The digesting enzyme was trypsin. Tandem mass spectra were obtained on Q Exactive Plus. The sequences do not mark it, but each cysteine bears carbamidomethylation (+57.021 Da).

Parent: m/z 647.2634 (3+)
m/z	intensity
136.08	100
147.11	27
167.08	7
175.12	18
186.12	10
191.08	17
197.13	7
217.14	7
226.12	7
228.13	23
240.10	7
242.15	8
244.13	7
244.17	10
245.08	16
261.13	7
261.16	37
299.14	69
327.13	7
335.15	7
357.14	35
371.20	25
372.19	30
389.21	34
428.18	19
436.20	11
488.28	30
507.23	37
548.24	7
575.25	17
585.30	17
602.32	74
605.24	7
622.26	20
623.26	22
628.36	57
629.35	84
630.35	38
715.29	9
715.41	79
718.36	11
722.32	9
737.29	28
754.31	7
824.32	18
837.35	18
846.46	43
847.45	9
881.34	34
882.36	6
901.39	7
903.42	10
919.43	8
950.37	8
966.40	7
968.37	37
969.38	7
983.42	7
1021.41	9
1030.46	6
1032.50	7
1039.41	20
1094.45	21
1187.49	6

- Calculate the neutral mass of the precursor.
  Subtract 1.00728 from the m/z and multiply the result by 3: 1938.768 Da.

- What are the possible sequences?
  YYPSGDAFASGSDDATCR
Conf.: 0.99

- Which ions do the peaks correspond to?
  136.08 (immonium Y), 175.12 (y1+), 299.14 (a2+), 327.13 (b2+), 335.15 (y2+), 357.14 (internal-PSGD), 428.18 (internal-PSGDA), 436.20 (y3+), 507.23 (y4+), 575.25 (internal-PSGDAF), 605.24 (y5-NH3+), 622.26 (y5+), 715.29 (y14++), 737.29 (y6+), 754.31 (b7+), 824.32 (y7+), 881.34 (y8+), 901.39 (b8+), 950.37 (y9-H2O+), 968.37 (y9+), 1021.41 (y10-H2O+), 1039.41 (y10+)

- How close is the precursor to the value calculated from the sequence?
  The deviation from the calculated m/z of 647.2636 is -0.3 ppm.

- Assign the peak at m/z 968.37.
  m/z 968.37 is labelled y9+, which refers to the last 9 residues (SGSDDATCR), charge 1+.

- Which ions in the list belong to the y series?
  y1, y2, y3, y4, y5, y6, y7, y8, y9, y10 and y14.

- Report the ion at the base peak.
  That's immonium Y at m/z 136.08, in other words the immonium ion of tyrosine.